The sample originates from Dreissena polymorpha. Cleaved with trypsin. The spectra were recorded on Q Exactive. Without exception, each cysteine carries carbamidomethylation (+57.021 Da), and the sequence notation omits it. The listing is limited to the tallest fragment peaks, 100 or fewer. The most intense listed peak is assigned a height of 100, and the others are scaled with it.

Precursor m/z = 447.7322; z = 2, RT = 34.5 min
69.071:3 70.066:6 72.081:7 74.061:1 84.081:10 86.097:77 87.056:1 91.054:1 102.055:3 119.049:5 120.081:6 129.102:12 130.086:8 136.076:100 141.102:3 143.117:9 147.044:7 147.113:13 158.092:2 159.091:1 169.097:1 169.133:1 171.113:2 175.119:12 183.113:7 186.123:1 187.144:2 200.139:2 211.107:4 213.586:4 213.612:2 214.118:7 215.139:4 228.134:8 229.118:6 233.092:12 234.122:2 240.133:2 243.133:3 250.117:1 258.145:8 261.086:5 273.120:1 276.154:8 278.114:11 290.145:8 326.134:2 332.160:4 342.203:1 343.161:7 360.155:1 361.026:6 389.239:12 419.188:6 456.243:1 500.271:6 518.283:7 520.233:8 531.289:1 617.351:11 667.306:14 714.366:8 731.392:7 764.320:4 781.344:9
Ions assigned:
- 147.113: y1 +K
- 276.154: y2 +E
- 389.239: y3 +L
- 518.283: y4 +E
- 617.351: y5 +V
- 278.114: b2 +NY
- 129.102: y1-H2O
- 130.086: y1-NH3
- 258.145: y2-H2O
- 500.271: y4-H2O
- 261.086: b2-NH3
- 360.155: b3-NH3
- 87.056: a1
- 250.117: a2
- 211.107: int VE-H2O
- 215.139: int EL-CO
- 229.118: int VE
- 243.133: int EL
- 342.203: int VEL
- 72.081: immonium V
- 84.081: immonium K-NH3
- 86.097: immonium L/I
- 102.055: immonium E
- 136.076: immonium Y
Match: NYVELEK, 90%
Molecular formula: C40H63N9O14; Calculated monoisotopic mass: 893.4494 Da; Precursor mass error: +0.4 ppm; Intensity explained: 62%; Cleavages seen: 5 of 6; Protein match: HECT domain-containing protein (DPMN_194666, A0A9D4BD84); Location: 70-76; Protein's organism: Dreissena polymorpha
Likely also present: INFTEDR (2+, m/z 447.72): y1 175.119, b2 228.134, y2 290.145, y3 419.188, y4 520.233, y5 667.306, y6 781.344